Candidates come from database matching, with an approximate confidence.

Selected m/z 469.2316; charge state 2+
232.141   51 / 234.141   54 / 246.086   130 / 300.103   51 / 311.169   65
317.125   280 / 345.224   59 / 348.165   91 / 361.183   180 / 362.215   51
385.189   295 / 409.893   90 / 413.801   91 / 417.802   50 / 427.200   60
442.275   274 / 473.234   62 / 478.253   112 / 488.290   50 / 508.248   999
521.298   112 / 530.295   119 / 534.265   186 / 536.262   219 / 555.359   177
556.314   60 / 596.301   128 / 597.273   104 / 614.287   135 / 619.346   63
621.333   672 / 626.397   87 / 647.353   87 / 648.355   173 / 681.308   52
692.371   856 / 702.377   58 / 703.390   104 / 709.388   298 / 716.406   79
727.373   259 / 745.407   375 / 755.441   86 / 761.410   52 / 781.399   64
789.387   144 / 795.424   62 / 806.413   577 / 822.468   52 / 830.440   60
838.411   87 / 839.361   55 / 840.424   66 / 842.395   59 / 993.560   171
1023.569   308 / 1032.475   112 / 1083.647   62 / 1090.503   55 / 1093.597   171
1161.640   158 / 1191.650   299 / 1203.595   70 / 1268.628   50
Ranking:
* MNALFEGR (0.99)
Modifications: none
Calculated mass: 936.4487 Da
Share of listed intensity explained: 39%
Cleavages seen: 6 of 7
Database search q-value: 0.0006
Organism: Mus musculus
Precursor neutral mass: 936.449 Da
Fragment assignments: y2 at 232.141 | y3 at 361.183 | y4 at 508.248 | y5 at 621.333 | y5²⁺ at 311.169 | y6 at 692.371 | y7 at 806.413 | b2 at 246.086 | b3 at 317.125 | y7-NH3 at 789.387 | b3-NH3 at 300.103

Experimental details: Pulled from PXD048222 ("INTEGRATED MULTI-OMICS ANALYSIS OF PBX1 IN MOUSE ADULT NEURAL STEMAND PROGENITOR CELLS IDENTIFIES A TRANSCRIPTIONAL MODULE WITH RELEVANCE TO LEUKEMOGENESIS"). Species sampled: Mus musculus. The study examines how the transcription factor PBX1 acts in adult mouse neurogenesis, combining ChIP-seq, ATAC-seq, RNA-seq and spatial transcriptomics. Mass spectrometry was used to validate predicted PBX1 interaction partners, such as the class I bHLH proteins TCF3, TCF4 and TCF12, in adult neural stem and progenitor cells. Protease used: trypsin. Acquisition instrument: timsTOF Pro 2. These are deconvoluted peaks, so an ion of higher charge, the precursor included, can appear at its 1+ m/z.